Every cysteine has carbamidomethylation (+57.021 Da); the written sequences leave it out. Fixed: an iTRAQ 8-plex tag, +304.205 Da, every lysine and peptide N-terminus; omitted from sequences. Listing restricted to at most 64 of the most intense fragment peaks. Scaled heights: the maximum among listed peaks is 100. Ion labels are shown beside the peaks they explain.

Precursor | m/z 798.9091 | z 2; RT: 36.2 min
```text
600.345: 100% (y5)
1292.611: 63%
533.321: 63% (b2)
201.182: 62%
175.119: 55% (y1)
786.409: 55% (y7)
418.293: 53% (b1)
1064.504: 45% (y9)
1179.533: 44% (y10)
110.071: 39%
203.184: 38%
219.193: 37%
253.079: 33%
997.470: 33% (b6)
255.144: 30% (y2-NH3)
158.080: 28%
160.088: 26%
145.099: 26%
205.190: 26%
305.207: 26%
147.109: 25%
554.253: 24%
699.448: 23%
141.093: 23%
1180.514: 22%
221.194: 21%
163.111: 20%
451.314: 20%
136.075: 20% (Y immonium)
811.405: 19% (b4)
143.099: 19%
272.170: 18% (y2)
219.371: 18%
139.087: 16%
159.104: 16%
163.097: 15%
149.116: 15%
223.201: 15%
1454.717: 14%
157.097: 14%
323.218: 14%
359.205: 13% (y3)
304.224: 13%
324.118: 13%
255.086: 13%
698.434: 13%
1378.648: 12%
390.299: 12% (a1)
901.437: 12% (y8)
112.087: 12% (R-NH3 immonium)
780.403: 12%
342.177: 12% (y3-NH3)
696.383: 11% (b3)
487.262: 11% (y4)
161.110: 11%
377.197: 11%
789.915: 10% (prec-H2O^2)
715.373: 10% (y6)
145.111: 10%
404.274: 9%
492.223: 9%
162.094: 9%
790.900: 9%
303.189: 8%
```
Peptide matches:
- LDYDADLQSPR, 99%
PTMs: only the fixed ones; Formula: C62[13C]7H109N18[15N]O24; Precursor mass error: -3.9 ppm; Intensity explained: 42%; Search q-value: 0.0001; From protein: Beta-1,3-glucan binding protein (C7M84_011250, A0A423T1V1); Protein positions: 994-1004; Precursor neutral mass: 1595.804 Da

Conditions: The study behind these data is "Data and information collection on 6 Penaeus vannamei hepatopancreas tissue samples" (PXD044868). The sample originates from Penaeus vannamei. Hepatopancreas protein extraction, iTRAQ labelling of pooled subgroups (3 per group), LC-MS/MS on a Q Exactive HF. Experimental condition: material: hepatopancreas; treatment: white spot syndrome virus infection; time: 12 h post infection. Proteins were proteolysed with trypsin. Measured on Q Exactive HF.